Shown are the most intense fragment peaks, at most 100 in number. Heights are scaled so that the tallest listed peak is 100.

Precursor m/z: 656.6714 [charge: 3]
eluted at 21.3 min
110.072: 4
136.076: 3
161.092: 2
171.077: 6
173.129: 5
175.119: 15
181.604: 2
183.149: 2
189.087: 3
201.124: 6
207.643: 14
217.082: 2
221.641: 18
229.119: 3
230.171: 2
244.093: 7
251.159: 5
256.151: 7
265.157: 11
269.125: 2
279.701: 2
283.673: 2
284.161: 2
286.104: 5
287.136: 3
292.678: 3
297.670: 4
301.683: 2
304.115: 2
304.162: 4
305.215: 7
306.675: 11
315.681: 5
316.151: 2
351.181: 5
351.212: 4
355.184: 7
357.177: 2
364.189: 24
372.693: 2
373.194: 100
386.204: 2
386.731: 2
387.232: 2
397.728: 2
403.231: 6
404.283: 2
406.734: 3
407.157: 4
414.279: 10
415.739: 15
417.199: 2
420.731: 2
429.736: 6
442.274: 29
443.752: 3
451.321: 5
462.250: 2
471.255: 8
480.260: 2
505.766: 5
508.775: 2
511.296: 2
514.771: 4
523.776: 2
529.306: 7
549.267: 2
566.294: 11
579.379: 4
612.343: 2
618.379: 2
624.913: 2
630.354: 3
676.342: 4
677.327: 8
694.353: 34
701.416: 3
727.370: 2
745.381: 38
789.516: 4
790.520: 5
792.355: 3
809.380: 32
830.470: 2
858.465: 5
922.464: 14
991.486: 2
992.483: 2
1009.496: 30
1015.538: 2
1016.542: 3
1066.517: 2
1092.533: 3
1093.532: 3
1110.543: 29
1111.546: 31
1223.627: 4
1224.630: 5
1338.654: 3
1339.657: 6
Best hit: (tmtpro)-HSTDITSLDQYVER [0.99]
Formula: C78[13C]7H135N21[15N]2O30; Monoisotopic mass: 1966.9921 Da; Precursor mass error: +0.2 ppm; Intensity explained: 82%; Cleavages seen: 13 of 13; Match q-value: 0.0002; Protein match: Endoplasmin (Hsp90b1, P08113); Location: 517-530; Taxon: Mus musculus; Precursor neutral mass: 1966.992 Da; Order not fixed by the main ion series: none
Peak assignments: 175.119 [y1]; 304.162 [y2]; 403.231 [y3]; 566.294 [y4]; 694.353 [y5]; 809.380 [y6]; 922.464 [y7]; 1009.496 [y8]; 1110.543 [y9]; 1223.627 [y10]; 1338.654 [y11]; 442.274 [b1]; 221.641 [b1++]; 529.306 [b2]; 265.157 [b2++]; 630.354 [b3]; 315.681 [b3++]; 745.381 [b4]; 373.194 [b4++]; 858.465 [b5]; 429.736 [b5++]; 480.260 [b6++]; 523.776 [b7++]; 287.136 [y2-NH3]; 386.204 [y3-NH3]; 549.267 [y4-NH3]; 676.342 [y5-H2O]; 677.327 [y5-NH3]; 792.355 [y6-NH3]; 991.486 [y8-H2O]; 1092.533 [y9-H2O]; 511.296 [b2-H2O]; 256.151 [b2-H2O++]; 612.343 [b3-H2O]; 306.675 [b3-H2O++]; 727.370 [b4-H2O]; 364.189 [b4-H2O++]; 420.731 [b5-H2O++]; 471.255 [b6-H2O++]; 514.771 [b7-H2O++]; 414.279 [a1]; 830.470 [a5]; 161.092 [ST-CO internal]; 171.077 [ST-H2O internal]; 173.129 [SL-CO internal]; 189.087 [ST internal]; 201.124 [SL internal]; 217.082 [TD internal]; 229.119 [DI internal]; 244.093 [DQ internal]; 286.104 [STD-H2O internal]; 304.115 [STD internal]; 316.151 [SLD internal]; 357.177 [LDQ internal]; 407.157 [DQY internal]; 417.199 [STDI internal]; 110.072 [immonium H]; 136.076 [immonium Y]; 305.215 [whole tag]; 992.483 [y8-H2O isotope]; 1093.532 [y9-H2O isotope]; 1111.546 [y9 isotope]; 1224.630 [y10 isotope]

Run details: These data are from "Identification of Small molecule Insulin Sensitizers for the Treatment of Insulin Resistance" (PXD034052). Species sampled: Mus musculus. Experimental condition: multiplex: pooled TMTpro-16plex channels of mixed experimental conditions. Protein cleavage by trypsin. Tandem mass spectra were obtained on Orbitrap Eclipse by means of HCD fragmentation.